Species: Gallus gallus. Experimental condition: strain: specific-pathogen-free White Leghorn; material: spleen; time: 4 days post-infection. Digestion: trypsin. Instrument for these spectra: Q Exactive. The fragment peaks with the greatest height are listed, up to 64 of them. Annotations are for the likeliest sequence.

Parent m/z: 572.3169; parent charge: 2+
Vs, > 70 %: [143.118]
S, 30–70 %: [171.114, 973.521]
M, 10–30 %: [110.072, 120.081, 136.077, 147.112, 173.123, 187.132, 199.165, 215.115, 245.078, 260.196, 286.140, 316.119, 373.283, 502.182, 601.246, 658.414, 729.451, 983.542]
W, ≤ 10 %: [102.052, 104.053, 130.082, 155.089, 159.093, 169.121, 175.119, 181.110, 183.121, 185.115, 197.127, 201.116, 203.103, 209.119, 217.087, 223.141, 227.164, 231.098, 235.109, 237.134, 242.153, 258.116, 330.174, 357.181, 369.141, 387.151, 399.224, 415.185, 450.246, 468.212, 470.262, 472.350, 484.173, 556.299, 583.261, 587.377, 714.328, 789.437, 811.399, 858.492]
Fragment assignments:
m/z 143.118: a2
m/z 147.112: y1
m/z 171.114: b2
m/z 245.078: DE internal
m/z 260.196: y2
m/z 286.140: b3
m/z 373.283: y3
m/z 387.151: DEAA internal
m/z 399.224: ADVL internal
m/z 415.185: b4
m/z 468.212: b5-H2O
m/z 472.350: y4
m/z 587.377: y5
m/z 658.414: y6
m/z 729.451: y7
m/z 858.492: y8
m/z 973.521: y9
Best candidate: AVDEAADVLLK (confident)
Mods: none; Chemical formula: C50H86N12O18; Monoisotopic mass: 1142.6183 Da; Error: +0.8 ppm; Order not shown by the fragments: A1-V2